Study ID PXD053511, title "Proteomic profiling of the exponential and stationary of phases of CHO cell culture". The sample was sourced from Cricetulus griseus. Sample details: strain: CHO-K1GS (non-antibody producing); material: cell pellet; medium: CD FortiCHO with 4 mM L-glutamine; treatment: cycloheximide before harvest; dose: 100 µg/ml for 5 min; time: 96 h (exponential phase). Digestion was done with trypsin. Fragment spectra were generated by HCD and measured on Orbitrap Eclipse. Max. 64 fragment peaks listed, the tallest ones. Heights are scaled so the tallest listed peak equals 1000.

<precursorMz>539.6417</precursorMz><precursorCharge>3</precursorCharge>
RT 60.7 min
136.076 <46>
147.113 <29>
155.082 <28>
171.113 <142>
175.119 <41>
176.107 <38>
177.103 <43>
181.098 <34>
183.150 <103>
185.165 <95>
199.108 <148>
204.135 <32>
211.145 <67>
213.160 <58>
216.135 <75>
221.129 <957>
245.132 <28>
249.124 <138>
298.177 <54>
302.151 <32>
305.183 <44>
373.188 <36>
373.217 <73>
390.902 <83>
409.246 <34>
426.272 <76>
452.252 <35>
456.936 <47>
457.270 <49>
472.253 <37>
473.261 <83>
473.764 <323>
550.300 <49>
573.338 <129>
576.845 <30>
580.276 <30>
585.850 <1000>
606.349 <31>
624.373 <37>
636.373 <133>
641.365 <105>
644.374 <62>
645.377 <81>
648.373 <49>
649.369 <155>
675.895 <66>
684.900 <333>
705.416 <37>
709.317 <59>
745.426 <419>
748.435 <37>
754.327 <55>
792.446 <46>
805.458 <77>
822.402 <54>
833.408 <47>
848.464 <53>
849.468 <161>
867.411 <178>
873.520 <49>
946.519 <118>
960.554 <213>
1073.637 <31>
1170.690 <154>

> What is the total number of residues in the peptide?
The peptide is 15 residues long.

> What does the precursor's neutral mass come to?
The calculation (m/z − 1.00728) × 3 returns 1615.903 Da.

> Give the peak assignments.
| m/z | ion |
|---|---|
| 147.11 | y1 |
| 204.14 | y2 |
| 305.18 | y3 |
| 452.25 | y4 |
| 648.37 | y6 |
| 745.43 | y7 |
| 373.22 | y7(2+) |
| 873.52 | y8 |
| 960.55 | y9 |
| 1073.64 | y10 |
| 1170.69 | y11 |
| 585.85 | y11(2+) |
| 636.37 | y12(2+) |
| 684.90 | y13(2+) |
| 456.94 | y13(3+) |
| 249.12 | b2 |
| 576.85 | y11-H2O(2+) |
| 675.90 | y13-H2O(2+) |
| 221.13 | a2 |
| 171.11 | int PT-CO |
| 181.10 | int PT-H2O |
| 183.15 | int PI-CO |
| 199.11 | int PT |
| 211.15 | int PI |
| 216.14 | int SK |
| 298.18 | int PIS |
| 409.25 | int PTPI |
| 426.27 | int PISK |
| 624.37 | int PTPISK |
| 457.27 | y13(3+)+i |

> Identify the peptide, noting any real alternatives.
TFPTPISKPPVFTGK
Confidence in the match: almost certain, 99%